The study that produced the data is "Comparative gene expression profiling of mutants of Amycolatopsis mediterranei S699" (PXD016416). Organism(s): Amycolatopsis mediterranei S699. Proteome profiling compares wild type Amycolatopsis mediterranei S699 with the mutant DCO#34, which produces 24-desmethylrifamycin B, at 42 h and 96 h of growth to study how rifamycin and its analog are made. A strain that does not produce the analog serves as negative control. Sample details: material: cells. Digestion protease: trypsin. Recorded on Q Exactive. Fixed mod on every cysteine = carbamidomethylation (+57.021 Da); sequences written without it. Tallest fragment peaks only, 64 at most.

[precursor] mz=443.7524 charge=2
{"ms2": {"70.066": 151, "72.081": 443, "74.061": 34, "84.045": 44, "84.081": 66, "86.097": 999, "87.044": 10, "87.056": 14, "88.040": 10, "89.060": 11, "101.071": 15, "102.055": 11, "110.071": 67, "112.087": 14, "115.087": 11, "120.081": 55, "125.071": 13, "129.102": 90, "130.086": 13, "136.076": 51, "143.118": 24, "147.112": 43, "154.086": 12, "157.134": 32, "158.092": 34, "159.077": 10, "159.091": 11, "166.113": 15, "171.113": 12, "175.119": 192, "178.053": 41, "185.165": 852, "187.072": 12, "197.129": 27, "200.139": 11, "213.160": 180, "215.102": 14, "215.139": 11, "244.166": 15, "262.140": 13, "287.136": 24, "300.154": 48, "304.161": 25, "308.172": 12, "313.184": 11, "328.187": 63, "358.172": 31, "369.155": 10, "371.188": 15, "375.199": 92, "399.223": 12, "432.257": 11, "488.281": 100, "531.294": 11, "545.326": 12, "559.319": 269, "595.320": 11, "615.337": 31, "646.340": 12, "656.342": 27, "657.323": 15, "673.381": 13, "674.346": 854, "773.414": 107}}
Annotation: [(175.119, "y1 +R"), (304.161, "y2 +E"), (375.199, "y3 +A"), (488.281, "y4 +L"), (559.319, "y5 +A"), (674.346, "y6 +D"), (773.414, "y7 +V"), (213.160, "b2 +LV"), (328.187, "b3 +D"), (399.223, "b4 +A"), (158.092, "y1-NH3"), (287.136, "y2-NH3"), (358.172, "y3-NH3"), (656.342, "y6-H2O"), (657.323, "y6-NH3"), (185.165, "a2"), (159.077, "internal DA-CO"), (187.072, "internal DA"), (215.102, "internal VD"), (300.154, "internal DAL"), (72.081, "imm V"), (84.045, "imm E-H2O"), (86.097, "imm L/I"), (88.040, "imm D"), (102.055, "imm E"), (112.087, "imm R-NH3")]
Sequences that fit: {"LVDALAER": "85%", "LVDAIAER": "15%"}
These differ only by I and L, which have the same mass.
Share of listed intensity explained: 82% | Bond coverage: 7 of 7 | Residues whose order the peaks leave open: none